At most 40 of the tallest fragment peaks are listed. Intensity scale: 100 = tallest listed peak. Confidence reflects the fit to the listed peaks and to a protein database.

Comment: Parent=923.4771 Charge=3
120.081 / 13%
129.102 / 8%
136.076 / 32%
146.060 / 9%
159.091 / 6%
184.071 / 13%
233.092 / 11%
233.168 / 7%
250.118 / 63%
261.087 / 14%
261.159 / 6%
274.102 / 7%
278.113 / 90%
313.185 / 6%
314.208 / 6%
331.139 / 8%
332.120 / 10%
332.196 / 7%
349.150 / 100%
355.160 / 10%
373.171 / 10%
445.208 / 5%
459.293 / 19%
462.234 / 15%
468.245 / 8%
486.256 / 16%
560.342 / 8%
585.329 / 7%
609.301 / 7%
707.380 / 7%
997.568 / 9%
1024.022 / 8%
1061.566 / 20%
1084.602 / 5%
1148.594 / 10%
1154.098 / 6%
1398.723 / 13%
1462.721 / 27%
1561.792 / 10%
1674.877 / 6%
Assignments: y4 (459.293); y5 +T (560.342); y6 +M[Oxidation] (707.380); y10 (1061.566); y11 +S (1148.594); y14 +GEQ (1462.721); y15 +V (1561.792); y16 +L (1674.877); y20^2+ (1024.022); y22^2+ +FI (1154.098); b2 +NY (278.113); b3 +A (349.150); b4 +L (462.234); b5 +F (609.301); y1-18 (129.102); y10-64 (997.568); y11-64 (1084.602); y14-64 (1398.723); b2-17 (261.087); b3-18 (331.139); b4-17 (445.208); a2 (250.118); internal LF (261.159); internal GDT (274.102); internal PSK (313.185); internal TVL (314.208); internal ALF (332.196); internal GDTV (373.171); immonium F (120.081); immonium Y (136.076)
Hits: {"NYALFIGDTVLVGEQSPASVM[Oxidation]TPSKK": "very strong, 99%"}
Mods: oxidation on M21 | Elemental formula: C123H198N30O40S | Share of listed intensity explained: 85% | Bonds covered: 13 of 25 | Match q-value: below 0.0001 | From protein: FACT complex subunit spt16 (dre4, Q8IRG6) | Location: 399-424 | Order not fixed by the main ion series: N1-Y2, G7-V10, G13-Q15, P17-V20, P23-K26

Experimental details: Organism of origin: Drosophila melanogaster. Peptides were produced with trypsin as the protease. MS instrument: Q Exactive | fragmentation: HCD.